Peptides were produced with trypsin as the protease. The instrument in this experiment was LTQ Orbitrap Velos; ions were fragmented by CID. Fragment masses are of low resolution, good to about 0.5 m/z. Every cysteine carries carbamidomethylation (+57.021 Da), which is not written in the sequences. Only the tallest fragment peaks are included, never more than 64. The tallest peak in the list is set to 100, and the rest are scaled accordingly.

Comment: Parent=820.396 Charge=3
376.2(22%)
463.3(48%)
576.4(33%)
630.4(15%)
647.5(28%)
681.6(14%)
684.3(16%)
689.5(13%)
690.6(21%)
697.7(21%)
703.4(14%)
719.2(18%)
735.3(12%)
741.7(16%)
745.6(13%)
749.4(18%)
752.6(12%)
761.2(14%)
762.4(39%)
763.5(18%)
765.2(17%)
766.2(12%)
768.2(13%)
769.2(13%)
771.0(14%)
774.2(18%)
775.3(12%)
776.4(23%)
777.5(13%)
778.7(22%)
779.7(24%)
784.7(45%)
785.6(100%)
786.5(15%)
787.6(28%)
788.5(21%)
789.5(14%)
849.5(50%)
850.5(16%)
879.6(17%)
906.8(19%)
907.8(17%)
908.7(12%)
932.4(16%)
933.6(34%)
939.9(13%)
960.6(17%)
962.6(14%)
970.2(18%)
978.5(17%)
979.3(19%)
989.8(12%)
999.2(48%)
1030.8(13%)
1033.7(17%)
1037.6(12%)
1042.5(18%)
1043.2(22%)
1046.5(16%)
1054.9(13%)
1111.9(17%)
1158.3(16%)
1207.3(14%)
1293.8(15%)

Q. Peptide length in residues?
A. 25 residues long.

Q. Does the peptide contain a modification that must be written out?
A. No modification to report.

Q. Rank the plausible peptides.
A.
1. ASSSAVAETSSSTPAYLSWLSGGSR (99%)

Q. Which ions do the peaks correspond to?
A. 376.2 y4, 463.3 y5, 576.4 y6, 647.5 y12 2+, 703.4 b8, 741.7 y14 2+, 749.4 b16 2+, 762.4 y7, 763.5 y7 M+1, 784.7 y15 2+, 849.5 y8 or b18 2+, 933.6 b19-H2O 2+, 962.6 y9, 978.5 b11, 979.3 y19 2+, 999.2 b20 2+, 1033.7 b21-H2O 2+, 1042.5 b21 2+, 1293.8 y12

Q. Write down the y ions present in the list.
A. y4, y5, y6, y7, y9, y12, y14, y15 and y19.

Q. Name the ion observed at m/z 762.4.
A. m/z: 762.4 | Ion: y7 | Description: the last 7 residues (WLSGGSR), charge 1+

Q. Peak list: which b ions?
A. b8, b11, b16, b20 and b21.

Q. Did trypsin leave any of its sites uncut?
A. None.